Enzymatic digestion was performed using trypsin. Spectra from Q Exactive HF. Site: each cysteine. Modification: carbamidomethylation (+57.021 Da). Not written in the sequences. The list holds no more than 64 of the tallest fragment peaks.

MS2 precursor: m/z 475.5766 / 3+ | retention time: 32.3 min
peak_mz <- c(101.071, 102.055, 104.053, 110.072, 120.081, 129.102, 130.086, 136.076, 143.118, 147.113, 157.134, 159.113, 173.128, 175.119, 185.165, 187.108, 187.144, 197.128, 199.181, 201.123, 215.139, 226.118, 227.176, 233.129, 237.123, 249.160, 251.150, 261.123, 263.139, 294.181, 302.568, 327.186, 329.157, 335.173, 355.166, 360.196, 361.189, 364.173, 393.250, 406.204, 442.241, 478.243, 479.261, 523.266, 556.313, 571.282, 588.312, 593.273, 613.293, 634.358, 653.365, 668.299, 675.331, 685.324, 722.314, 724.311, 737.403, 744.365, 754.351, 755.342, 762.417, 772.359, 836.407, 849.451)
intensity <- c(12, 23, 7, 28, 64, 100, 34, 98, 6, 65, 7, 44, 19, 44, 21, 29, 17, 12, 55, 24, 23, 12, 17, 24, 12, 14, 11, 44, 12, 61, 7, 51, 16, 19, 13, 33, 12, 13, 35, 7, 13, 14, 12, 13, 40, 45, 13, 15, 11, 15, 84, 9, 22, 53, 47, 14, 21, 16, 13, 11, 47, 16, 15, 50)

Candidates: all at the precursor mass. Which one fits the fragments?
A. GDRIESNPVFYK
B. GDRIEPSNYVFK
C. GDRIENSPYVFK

Best fit: C
The b and y ions that match come to 8 for A, 8 for B and 12 for C.

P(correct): 99%
Fragment annotation:
E immonium 102.055
F immonium 120.081
y1-H2O 129.102
y1-NH3 130.086
Y immonium 136.076
y1 147.113
y3++ 197.128
internal-PY-CO 233.129
internal-PY 261.123
internal-YV 263.139
y2 294.181
y5++ 327.186
b3 329.157
y3 393.250
b4 442.241
y4 556.313
b5 571.282
y5 653.365
b6-NH3 668.299
b6 685.324
a7 744.365
b7-H2O 754.351
b7 772.359